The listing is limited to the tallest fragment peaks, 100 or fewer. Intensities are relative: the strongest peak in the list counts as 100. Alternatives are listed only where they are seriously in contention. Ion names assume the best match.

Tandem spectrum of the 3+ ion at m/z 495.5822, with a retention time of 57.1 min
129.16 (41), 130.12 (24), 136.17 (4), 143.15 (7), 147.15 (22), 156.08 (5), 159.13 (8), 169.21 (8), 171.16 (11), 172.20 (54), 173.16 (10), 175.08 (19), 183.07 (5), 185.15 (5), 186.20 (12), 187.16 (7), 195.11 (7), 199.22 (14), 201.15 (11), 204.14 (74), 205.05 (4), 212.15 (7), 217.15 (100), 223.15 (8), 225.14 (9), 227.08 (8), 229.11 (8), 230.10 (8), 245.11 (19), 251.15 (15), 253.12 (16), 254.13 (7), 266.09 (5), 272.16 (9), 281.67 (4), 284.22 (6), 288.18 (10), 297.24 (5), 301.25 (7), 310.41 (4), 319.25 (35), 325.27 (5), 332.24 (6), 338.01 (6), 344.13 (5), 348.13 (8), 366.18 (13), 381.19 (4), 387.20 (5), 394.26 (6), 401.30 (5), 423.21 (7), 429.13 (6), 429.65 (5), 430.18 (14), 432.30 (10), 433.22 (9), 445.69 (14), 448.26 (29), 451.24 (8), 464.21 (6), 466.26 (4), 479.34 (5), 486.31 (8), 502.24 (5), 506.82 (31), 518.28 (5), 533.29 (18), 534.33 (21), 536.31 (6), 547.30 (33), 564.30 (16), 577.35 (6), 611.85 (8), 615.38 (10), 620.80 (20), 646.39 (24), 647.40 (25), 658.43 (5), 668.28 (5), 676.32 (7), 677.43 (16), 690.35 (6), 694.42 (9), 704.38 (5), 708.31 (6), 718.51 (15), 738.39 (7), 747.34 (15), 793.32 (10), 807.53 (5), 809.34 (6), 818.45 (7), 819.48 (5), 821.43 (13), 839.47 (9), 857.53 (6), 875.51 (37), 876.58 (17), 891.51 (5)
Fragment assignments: y1 +K = 147.15 | y2 +G = 204.14 | y3 +D = 319.25 | y4 +E = 448.26 | y5 +V = 547.30 | y6 +V = 646.39 | y7 +T = 747.34 | y8 +A = 818.45 | y9 +G = 875.51 | y10^2+ +H = 506.82 | y11^2+ +D = 564.30 | y12^2+ +L = 620.80 | y13^2+ +L = 677.43 | b2 +ML = 245.11 | b7 = 738.39 | b8 +T = 839.47 | y1-18 = 129.16 | y2-18 = 186.20 | y4-18 = 430.18 | b8-18 = 821.43 | a2 = 217.15 | y9 M+1 = 876.58
First choice: MLLDHGATVVEDGK
Certainty: firm, 99%
Other contenders: none in contention
Mods: none
Elemental formula: C63H105N17O22S
Theoretical neutral mass: 1483.7341 Da
Error: -6.3 ppm
Explained intensity: 46%
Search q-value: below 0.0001
From protein: Ankyrin repeat protein (AB1Y20_006282, A0AB34J4Q2)
Position in protein: 79-92
Measured neutral mass: 1483.725 Da

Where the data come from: Species: Prymnesium parvum. Bottom-up label-free proteomics of the haptophyte alga Prymnesium parvum strain 12B1, aimed at finding tryptic peptides that confirm expression of the putative giant PKZILLA polyketide synthase proteins. One cell pellet was digested and injected three times as technical replicates. Recorded for this sample: strain: 12B1; material: lyophilized cell pellet; extract: tryptic peptides (urea/SDS lysate). The digestion used trypsin. Instrument: Orbitrap Fusion, HCD. The fragment scans are low resolution (about ±0.5 m/z).